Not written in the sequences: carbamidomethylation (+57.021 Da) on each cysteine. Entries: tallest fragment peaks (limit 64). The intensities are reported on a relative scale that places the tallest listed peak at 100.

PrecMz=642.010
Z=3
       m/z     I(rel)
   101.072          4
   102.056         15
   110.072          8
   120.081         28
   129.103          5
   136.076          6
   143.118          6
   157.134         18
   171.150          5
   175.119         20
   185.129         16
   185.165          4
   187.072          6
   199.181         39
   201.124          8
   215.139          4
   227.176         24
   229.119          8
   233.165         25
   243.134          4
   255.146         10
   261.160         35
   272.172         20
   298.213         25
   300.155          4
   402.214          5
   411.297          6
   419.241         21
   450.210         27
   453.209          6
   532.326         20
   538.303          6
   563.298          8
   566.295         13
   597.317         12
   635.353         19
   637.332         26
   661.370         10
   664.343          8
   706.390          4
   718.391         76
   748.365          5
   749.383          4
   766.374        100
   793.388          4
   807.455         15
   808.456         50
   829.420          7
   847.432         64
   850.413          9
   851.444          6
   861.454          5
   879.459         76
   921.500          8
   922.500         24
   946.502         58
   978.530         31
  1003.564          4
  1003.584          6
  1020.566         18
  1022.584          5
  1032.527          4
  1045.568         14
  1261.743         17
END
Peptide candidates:
1. HSVELAELVVEGEIFPR - almost certain, 99%
Mods: none | Calculated monoisotopic mass: 1923.0102 Da | Bond coverage: 13 of 16 | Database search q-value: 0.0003
Explained peaks: {"102.06": "immonium E", "110.07": "immonium H", "120.08": "immonium F", "157.13": "internal LA-CO", "175.12": "y1", "185.13": "internal LA", "187.07": "internal EG", "201.12": "internal VE-CO", "215.14": "internal EL-CO", "229.12": "internal VE", "233.17": "internal IF-CO", "243.13": "internal EL", "255.15": "y2-NH3", "261.16": "internal IF", "272.17": "y2", "300.16": "internal GEI", "402.21": "y3-NH3", "419.24": "y3", "453.21": "b4", "532.33": "y4", "538.30": "a5", "566.30": "b5", "635.35": "y11-H2O++", "637.33": "b6", "661.37": "y5", "718.39": "y6", "748.37": "b7-H2O", "766.37": "b7", "829.42": "y7-H2O", "847.43": "y7", "861.45": "b8-H2O", "879.46": "b8", "946.50": "y8", "978.53": "b9", "1045.57": "y9"}

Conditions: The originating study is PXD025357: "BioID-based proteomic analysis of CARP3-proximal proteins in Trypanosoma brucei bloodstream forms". In terms of species, the sample is from Trypanosoma brucei. Sample details: material: cells; time: bloodstream form. For digestion, trypsin was used. Instrument of acquisition: Q Exactive. Fragment peaks have been charge-reduced to 1+ wherever their charge could be determined.